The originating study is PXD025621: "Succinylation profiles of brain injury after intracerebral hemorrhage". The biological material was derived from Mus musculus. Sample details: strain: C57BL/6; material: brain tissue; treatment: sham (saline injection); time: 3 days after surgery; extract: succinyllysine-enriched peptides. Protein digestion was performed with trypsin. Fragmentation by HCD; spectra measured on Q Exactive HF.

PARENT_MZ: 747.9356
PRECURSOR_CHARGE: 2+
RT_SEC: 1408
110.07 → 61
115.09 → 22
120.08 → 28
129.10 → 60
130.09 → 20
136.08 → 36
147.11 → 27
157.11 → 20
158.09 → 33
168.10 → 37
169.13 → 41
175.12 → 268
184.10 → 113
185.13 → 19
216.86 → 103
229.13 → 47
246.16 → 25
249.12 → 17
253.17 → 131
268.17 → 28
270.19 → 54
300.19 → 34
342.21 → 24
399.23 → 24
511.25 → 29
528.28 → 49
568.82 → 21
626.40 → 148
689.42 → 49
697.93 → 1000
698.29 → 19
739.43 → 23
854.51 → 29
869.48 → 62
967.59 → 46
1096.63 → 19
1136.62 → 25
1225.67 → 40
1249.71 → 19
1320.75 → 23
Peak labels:
ion	m/z
y1-H2O	157.11
y1-NH3	158.09
y1	175.12
y2-NH3	229.13
y2	246.16
b2-NH3	253.17
internal PVA	268.17
b2	270.19
y3-NH3	342.21
b3	399.23
b4-NH3	511.25
b4	528.28
b9 2+	568.82
y6	626.40
p-NH3 2+	739.43
y7	854.51
b6	869.48
y8	967.59
y9	1096.63
b9	1136.62
y10	1225.67
b10	1249.71
b11	1320.75
Interpretation: LREELK[+100.0160]PVALAR
Match confidence: high, 99%
Mods: succinylation on K6
Elemental formula: C66H115N19O20
Theoretical neutral mass: 1493.8566 Da
Error: +0.0 ppm
Intensity explained: 41%
Bonds covered: 8 of 11
From protein: Lipoamide acyltransferase component of branched-chain alpha-keto acid dehydrogenase complex, mitochondrial (Dbt, P53395)
Species: Mus musculus